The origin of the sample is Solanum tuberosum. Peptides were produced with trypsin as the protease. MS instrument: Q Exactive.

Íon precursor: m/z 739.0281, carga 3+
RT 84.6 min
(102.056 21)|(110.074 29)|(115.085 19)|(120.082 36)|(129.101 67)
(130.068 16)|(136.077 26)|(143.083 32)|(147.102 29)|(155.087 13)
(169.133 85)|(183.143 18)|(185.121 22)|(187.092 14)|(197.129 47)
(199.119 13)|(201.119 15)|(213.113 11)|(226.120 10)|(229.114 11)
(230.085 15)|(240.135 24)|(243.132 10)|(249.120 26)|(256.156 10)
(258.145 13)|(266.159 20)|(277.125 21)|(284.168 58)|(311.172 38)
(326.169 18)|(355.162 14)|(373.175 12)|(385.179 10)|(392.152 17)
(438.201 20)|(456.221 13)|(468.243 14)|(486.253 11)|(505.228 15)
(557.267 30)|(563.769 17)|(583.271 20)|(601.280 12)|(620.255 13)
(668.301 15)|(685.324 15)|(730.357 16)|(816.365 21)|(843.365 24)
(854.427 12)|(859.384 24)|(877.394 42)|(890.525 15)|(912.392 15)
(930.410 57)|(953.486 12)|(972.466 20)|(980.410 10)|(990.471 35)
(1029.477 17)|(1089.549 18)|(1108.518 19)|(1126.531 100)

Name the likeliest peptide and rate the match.
EKDLDFELVPVNMQTGDHK
Match probability: 0.99

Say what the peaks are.
- a1+, 102.056
- imm H, 110.074
- imm F, 120.082
- y1-H2O+, 129.101
- internal VP-CO, 169.133
- b3++, 187.092
- internal VP, 197.129
- b2-H2O+, 240.135
- internal EL, 243.132
- b2+, 258.145
- y2-H2O+, 266.159
- y2+, 284.168
- internal PVN, 311.172
- b3-H2O+, 355.162
- b3+, 373.175
- y4+, 456.221
- b4-H2O+, 468.243
- b4+, 486.253
- internal LDFE, 505.228
- y5+, 557.267
- y10++, 563.769
- b5-H2O+, 583.271
- b5+, 601.280
- y6-NH3+, 668.301
- y6+, 685.324
- y7+, 816.365
- b7-H2O+, 859.384
- b7+, 877.394
- y8-H2O+, 912.392
- y8+, 930.410
- b8-H2O+, 972.466
- b8+, 990.471
- y9+, 1029.477
- b9+, 1089.549
- y10-H2O+, 1108.518
- y10+, 1126.531

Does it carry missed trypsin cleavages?
n = 1; after K2.

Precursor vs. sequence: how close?
Error in ppm: -0.1 (calculated m/z 739.0282).

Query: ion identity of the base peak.
m/z: 1126.531 | Ion: y10+ | Description: the last 10 residues (PVNMQTGDHK), charge 1+

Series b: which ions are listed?
b2, b3, b4, b5, b7, b8 and b9.